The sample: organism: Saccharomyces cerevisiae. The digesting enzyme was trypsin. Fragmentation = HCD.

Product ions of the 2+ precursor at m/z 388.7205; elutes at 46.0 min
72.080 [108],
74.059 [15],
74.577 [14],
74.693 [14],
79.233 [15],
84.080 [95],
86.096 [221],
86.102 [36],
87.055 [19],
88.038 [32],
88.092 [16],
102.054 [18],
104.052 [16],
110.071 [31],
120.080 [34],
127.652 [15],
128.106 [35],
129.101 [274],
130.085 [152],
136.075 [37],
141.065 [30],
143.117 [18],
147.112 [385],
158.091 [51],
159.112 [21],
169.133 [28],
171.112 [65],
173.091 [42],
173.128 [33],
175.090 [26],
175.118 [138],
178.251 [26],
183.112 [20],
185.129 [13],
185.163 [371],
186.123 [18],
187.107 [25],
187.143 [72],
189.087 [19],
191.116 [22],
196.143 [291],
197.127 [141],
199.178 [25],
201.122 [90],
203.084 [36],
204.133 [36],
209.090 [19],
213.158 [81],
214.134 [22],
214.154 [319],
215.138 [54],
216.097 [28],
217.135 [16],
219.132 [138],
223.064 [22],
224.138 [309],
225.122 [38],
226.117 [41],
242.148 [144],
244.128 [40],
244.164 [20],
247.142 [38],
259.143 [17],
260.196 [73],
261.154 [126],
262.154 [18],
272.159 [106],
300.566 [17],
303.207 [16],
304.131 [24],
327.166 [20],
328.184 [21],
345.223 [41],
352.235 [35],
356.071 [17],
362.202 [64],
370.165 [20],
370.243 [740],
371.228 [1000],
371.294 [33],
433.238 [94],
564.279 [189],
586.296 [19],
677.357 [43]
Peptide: VIMATNK - 0.99
Chemical formula: C33H61N9O10S | Calculated mass: 775.4262 Da | Matched intensity: 32% | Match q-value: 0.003
Peak labels:
y1	147.112
y2	261.154
y3	362.202
y4	433.238
y5	564.279
y6	677.357
b2	213.158
y1-H2O	129.101
y1-NH3	130.085
y2-NH3	244.128
a2	185.163
int(MAT)	304.131
Imm-V	72.080
Imm-T	74.059
Imm-K-NH3	84.080
Imm-L/I	86.096
Imm-N	87.055
Imm-M	104.052